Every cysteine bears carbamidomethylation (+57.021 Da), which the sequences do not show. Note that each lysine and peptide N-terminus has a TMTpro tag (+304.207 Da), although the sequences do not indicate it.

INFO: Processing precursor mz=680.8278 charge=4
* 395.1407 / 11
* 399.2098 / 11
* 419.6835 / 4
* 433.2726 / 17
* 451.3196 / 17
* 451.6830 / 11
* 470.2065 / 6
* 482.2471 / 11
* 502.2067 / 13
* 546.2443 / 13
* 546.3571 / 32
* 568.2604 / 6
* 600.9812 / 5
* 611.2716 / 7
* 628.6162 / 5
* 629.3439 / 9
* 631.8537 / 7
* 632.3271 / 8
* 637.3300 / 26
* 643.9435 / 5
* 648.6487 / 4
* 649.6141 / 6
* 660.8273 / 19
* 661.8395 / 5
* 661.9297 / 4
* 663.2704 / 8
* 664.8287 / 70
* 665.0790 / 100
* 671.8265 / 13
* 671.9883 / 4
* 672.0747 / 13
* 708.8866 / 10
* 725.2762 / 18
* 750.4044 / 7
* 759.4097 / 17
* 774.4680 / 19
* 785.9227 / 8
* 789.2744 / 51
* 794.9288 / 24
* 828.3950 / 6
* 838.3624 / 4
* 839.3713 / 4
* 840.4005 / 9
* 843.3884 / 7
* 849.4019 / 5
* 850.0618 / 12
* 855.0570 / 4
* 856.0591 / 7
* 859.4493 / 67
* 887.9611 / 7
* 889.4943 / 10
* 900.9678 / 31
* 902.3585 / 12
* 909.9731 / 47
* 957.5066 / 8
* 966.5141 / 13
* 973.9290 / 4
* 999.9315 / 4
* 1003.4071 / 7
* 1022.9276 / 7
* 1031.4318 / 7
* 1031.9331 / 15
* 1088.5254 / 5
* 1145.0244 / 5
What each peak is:
ion	m/z
p-CH4SO⁴⁺ iso1	665.0790
p-CH4SO⁴⁺	664.8287
b12²⁺	859.4493
y5	789.2744
b13²⁺	909.9731
b2	546.3571
b13-H2O²⁺	900.9678
b11²⁺	794.9288
b4	774.4680
y5-CH4SO	725.2762
b10²⁺	759.4097
b1	433.2726
y16²⁺ iso1	1031.9331
y4	546.2443
b14²⁺	966.5141
y7²⁺	502.2067
y6	902.3585
y6²⁺	451.6830
y4-CH4SO	482.2471
y3	399.2098
y5²⁺	395.1407
b5	889.4943
b9²⁺	708.8866
b11-H2O²⁺	785.9227
b14-H2O²⁺	957.5066
y16²⁺	1031.4318
b10-H2O²⁺	750.4044
y14³⁺	611.2716
y16-NH3²⁺	1022.9276
y7	1003.4071
y13³⁺	568.2604
y15³⁺	649.6141
y7-CH4SO²⁺	470.2065
b18³⁺	849.4019
y6-CH4SO²⁺	419.6835
y6-CH4SO iso1	839.3713
y6-CH4SO	838.3624
Top candidate: QLLDDEERITAETLY(+79.97)M(+15.99)SHR (0.99)
Modifications: phosphorylation on Y15 and oxidation on M16 | Monoisotopic mass: 2719.2849 Da | Share of listed intensity explained: 76% | Backbone bonds with an ion: 15 of 18 | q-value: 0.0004 | From protein: Extended synaptotagmin-1 (Esyt1, Q3U7R1) | Position in protein: 97-115 | Observed mass: 2719.282 Da | Order taken from the database: E7-I9, S17-H18

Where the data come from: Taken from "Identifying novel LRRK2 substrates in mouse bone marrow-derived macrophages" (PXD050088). Species sampled: Mus musculus. Recorded for this sample: material: bone marrow-derived macrophages. Enzyme: trypsin. The instrument in this experiment was Orbitrap Eclipse; ions were fragmented by CID.